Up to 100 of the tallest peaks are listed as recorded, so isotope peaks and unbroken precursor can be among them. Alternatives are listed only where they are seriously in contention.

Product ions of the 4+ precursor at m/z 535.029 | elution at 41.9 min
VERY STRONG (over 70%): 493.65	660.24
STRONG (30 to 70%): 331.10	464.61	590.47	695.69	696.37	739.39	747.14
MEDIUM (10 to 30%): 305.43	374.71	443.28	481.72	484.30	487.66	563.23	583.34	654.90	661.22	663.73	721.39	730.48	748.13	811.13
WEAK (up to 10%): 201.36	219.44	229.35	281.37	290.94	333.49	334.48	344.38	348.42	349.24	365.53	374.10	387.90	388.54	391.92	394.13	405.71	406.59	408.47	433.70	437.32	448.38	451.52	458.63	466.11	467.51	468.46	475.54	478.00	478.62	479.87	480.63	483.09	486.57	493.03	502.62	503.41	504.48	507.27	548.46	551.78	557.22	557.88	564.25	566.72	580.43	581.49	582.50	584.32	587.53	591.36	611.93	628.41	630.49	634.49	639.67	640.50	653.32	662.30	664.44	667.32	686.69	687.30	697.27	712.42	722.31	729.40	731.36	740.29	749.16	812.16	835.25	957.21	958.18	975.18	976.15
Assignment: [iTRAQ8plex]-YDLDFK[iTRAQ8plex]SPDDASR
Estimated confidence: 99%
Other possibilities: -
Calculated monoisotopic mass: 2136.0949 Da; Explained intensity: 42%; Bonds covered: 7 of 12; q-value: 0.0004; Order taken from the database: Y1-D2, D9-R13
Explained peaks:
ion	m/z
y5+	563.23
y6+	660.24
y6++	331.10
y7++	374.10
y8++	590.47
y9++	663.73
y10++	721.39
b2+	583.34
b3+	696.37
b5++	479.87
b6++	695.69
b7++	739.39
y8-H2O++	581.49
y9-H2O++	654.90
b7-H2O++	730.48
y5+ isotope	564.25
b2+ isotope	584.32
y6+ isotope	661.22
b3+ isotope	697.27

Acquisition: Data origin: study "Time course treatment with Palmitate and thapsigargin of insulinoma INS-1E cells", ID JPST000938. Sample source (organism): Rattus rattus. Experimental condition: material: INS-1E insulinoma cells; strain: INS-1E. The proteins had been digested by trypsin. Acquisition details: instrument LTQ Orbitrap Velos, fragmentation CID. The fragment scans are low resolution (about ±0.5 m/z).